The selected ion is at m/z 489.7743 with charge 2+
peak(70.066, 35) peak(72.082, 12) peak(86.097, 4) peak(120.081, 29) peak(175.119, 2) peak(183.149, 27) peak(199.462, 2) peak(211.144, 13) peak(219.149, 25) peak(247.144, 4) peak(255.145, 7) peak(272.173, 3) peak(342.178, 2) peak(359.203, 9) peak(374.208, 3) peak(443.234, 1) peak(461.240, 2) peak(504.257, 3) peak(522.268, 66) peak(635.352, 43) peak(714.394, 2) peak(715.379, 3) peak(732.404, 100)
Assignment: VFPLYSPR 0.99
Chemical formula: C48H71N11O11 | Calculated monoisotopic mass: 977.5335 Da | Mass error: +0.6 ppm | Protein match: Large ribosomal subunit protein bL19 (rplS, A0A0B7H1B0) | Position in protein: 73-80
Fragment matches: 175.119 y1 | 272.173 y2 | 359.203 y3 | 522.268 y4 | 635.352 y5 | 732.404 y6 | 247.144 b2 | 255.145 y2-NH3 | 342.178 y3-NH3 | 504.257 y4-H2O | 714.394 y6-H2O | 715.379 y6-NH3 | 219.149 a2 | 183.149 internal PL-CO | 211.144 internal PL | 374.208 internal PLY | 461.240 internal PLYS | 70.066 imm P | 72.082 imm V | 86.097 imm L/I | 120.081 imm F

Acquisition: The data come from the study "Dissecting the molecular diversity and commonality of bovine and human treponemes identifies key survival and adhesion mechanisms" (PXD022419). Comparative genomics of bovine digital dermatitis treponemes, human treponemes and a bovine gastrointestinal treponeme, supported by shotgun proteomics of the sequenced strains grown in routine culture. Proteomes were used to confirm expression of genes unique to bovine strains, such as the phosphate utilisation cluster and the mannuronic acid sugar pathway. Recorded for this sample: organism: Treponema phagedenis; material: cell pellet. The digest was prepared with trypsin. The spectra were recorded on Q Exactive.